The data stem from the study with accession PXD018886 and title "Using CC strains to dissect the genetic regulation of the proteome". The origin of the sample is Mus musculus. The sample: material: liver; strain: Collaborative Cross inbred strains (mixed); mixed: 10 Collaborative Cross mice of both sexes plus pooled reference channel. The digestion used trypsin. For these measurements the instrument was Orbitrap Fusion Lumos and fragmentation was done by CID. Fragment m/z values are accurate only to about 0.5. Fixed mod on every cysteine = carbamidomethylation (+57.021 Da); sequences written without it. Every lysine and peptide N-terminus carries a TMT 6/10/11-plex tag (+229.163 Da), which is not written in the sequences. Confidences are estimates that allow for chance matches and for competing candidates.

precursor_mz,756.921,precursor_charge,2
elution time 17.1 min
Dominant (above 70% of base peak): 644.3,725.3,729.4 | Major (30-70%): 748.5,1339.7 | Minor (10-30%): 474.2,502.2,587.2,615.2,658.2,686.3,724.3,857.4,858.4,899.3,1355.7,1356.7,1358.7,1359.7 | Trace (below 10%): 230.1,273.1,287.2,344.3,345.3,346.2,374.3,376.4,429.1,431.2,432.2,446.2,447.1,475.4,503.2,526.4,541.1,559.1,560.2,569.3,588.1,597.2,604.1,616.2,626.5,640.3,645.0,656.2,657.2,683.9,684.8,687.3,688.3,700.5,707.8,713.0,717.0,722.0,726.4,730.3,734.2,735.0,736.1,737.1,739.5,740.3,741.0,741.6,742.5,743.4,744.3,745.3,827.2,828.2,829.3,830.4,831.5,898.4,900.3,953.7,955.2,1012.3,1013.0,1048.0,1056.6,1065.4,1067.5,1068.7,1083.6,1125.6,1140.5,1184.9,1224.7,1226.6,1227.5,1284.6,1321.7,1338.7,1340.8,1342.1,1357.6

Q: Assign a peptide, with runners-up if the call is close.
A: GSGAIAGNPLGVDR (firm)

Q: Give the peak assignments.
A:
  287.2 b1
  374.3 b2
  429.1 y4-17
  431.2 b3
  446.2 y4
  474.2 a4
  502.2 b4
  587.2 a5
  597.2 b5-18
  615.2 b5
  616.2 b5 iso1
  656.2 y6
  658.2 a6
  686.3 b6
  687.3 b6 iso1
  725.3 b7-18
  726.4 b7-18 iso1
  743.4 b7
  857.4 b8
  898.4 y9
  1067.5 b10
  1226.6 y13
  1321.7 b13-17
  1338.7 b13

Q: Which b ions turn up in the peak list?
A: b1, b2, b3, b4, b5, b6, b7, b8, b10 and b13.

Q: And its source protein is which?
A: Argininosuccinate lyase (Asl, Q91YI0), residues 200 to 213.

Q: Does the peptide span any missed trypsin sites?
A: Missed sites: 0.

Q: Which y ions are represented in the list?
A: y4, y6, y9 and y13.